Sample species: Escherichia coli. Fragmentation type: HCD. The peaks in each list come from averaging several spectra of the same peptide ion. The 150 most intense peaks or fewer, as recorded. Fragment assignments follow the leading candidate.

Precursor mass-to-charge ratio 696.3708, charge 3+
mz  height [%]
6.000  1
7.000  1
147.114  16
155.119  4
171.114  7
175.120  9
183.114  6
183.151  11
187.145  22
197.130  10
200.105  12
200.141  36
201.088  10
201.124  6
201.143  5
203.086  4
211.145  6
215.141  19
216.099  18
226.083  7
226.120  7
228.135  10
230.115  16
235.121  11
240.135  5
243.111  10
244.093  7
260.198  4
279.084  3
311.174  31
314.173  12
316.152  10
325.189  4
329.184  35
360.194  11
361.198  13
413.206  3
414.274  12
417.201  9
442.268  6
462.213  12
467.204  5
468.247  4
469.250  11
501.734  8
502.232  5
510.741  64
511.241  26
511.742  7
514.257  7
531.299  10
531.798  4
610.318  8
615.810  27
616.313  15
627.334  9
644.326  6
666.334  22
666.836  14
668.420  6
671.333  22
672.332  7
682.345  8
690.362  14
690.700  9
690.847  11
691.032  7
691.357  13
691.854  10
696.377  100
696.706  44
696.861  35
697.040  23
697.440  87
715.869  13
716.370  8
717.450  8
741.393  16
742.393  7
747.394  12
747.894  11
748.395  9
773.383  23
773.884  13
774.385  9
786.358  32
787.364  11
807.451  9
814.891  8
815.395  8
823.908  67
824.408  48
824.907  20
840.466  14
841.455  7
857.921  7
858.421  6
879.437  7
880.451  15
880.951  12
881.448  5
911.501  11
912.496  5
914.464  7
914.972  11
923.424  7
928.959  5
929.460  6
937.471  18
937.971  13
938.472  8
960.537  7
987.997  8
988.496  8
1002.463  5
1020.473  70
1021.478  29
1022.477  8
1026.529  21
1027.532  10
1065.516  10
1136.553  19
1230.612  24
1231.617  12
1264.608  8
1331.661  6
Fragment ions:
y_1: 147.11
y_2: 260.20
y_3++: 187.15
y_6: 717.45
y_8: 960.54
y_9++: 531.30
b_3: 244.09
b_7: 741.39
b_8: 840.47
b_9: 911.50
b_10: 1026.53
b_16++: 857.92
b_17++: 914.46
b_3-H2O: 226.08
a_3: 216.10
prec+++: 696.38
y_9++ M+1: 531.80
prec+++ M+1: 696.71
prec+++ M+2: 697.04
b_7 M+1: 742.39
b_16++ M+1: 858.42
b_9 M+1: 912.50
b_17++ M+1: 914.97
b_10 M+1: 1027.53
Proposed peptide: GGELRVEVADTNESKELLK (confidence 0.99)
Intensity explained: 21%
Protein's organism: Escherichia coli
Residues the ladder does not order: G1-E3, L4-E7, N12-E13, S14-E16